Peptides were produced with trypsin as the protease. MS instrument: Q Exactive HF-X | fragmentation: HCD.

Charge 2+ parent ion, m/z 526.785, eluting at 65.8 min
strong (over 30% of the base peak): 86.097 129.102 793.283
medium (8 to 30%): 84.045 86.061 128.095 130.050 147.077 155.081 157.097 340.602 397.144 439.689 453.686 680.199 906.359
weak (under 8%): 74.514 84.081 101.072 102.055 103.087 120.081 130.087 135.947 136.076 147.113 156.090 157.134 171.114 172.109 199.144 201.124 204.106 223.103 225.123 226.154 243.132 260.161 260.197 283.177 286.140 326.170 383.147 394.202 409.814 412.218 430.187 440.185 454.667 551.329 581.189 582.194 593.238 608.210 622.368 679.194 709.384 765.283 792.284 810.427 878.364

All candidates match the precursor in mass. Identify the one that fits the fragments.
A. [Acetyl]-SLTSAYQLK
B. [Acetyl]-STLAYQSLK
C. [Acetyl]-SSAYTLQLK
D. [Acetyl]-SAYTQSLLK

A, that is, [Acetyl]-SLTSAYQLK.

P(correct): 99%
Explained peaks:
| m/z | ion |
|---|---|
| 84.045 | Q-17 immonium |
| 84.081 | K-17 immonium |
| 86.097 | L/I immonium |
| 101.072 | Q immonium |
| 102.055 | a1 |
| 129.102 | y1-18 |
| 130.050 | b1 |
| 130.087 | y1-17 |
| 136.076 | Y immonium |
| 147.113 | y1 |
| 225.123 | b2-18 |
| 243.132 | b2 |
| 260.197 | y2 |
| 326.170 | b3-18 |
| 551.329 | y4 |
| 622.368 | y5 |
| 709.384 | y6 |
| 810.427 | y7 |